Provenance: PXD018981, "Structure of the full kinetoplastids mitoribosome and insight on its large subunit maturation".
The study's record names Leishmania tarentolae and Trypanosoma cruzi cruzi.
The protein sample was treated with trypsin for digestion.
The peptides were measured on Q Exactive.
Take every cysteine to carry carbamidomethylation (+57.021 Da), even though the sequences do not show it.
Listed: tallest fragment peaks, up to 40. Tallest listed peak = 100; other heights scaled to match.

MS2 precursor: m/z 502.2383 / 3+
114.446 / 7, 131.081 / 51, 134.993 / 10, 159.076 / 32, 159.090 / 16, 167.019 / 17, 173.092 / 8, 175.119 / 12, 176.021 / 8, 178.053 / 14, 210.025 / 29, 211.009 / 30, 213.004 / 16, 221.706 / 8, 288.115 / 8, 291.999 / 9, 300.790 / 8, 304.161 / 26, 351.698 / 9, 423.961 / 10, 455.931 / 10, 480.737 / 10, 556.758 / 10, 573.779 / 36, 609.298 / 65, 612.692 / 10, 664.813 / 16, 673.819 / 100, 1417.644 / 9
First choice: SAEAWEEIREER
Conf.: 99%
Elemental formula: C63H97N19O24
Monoisotopic mass: 1503.6954 Da
Explained intensity: 64%
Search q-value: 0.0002
Measured neutral mass: 1503.693 Da
Order not shown by the fragments: S1-A2, I8-E10
Fragment assignments:
| m/z | ion |
|---|---|
| 175.12 | y1 +R |
| 304.16 | y2 +E |
| 351.70 | y5 2+ +IRE |
| 480.74 | y7 2+ +EE |
| 573.78 | y8 2+ +W |
| 609.30 | y9 2+ +A |
| 673.82 | y10 2+ +E |
| 159.08 | b2 +SA |
| 288.12 | b3 +E |
| 664.81 | y10-H2O 2+ |
| 131.08 | a2 |
| 159.09 | Imm-W |